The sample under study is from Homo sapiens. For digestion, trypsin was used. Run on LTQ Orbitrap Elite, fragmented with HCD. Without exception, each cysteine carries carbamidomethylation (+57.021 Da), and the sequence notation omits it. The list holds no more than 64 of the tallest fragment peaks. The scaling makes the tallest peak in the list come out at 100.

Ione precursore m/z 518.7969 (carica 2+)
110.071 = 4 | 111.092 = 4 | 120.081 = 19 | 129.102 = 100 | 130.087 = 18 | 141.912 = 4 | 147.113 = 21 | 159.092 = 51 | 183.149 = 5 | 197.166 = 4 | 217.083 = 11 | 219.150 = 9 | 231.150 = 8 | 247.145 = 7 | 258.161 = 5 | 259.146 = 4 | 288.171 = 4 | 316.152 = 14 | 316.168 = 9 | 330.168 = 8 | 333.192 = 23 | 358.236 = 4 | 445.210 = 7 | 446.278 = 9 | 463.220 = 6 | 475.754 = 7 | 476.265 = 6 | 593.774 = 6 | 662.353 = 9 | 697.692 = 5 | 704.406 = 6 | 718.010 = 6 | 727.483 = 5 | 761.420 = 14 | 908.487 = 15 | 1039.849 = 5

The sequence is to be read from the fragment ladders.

Given a precursor m/z of 518.7969 and a charge of 2+, the neutral mass equals 1035.579 Da.

y ladder (C-terminus first), start = water + proton (19.018):
y1 147.113: +128.095 = K
y2 333.192: +186.079 = W
y3 446.278: +113.086 = L/I
y5 662.353: +216.075 = a gap consistent with D + T, or E + S
y6 761.420: +99.067 = V
y7 908.487: +147.067 = F
Between the last y ion and the whole peptide (MH+): 128.10 = K

Result: KFV{216.075}LWK, incomplete where a mass is shown. Each L may be isoleucine.

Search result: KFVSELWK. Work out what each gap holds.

- SE: calculated 216.075, observed 216.075
Calculated mass 1035.575 Da; observed 1035.579 Da.

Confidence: 0.99
Peak identities: {"y1": 147.113, "y2": 333.192, "y3": 446.278, "y5": 662.353, "y6": 761.420, "y7": 908.487, "b6": 704.406, "y1-18": 129.102, "y1-17": 130.087, "y2-17": 316.168, "b2-18": 258.161, "b2-17": 259.146, "int(SE)": 217.083, "int(FV-28)": 219.150, "int(FV)": 247.145, "int(VSE)": 316.152, "int(SEL)": 330.168, "int(FVSE)": 463.220, "imm F": 120.081, "imm W": 159.092}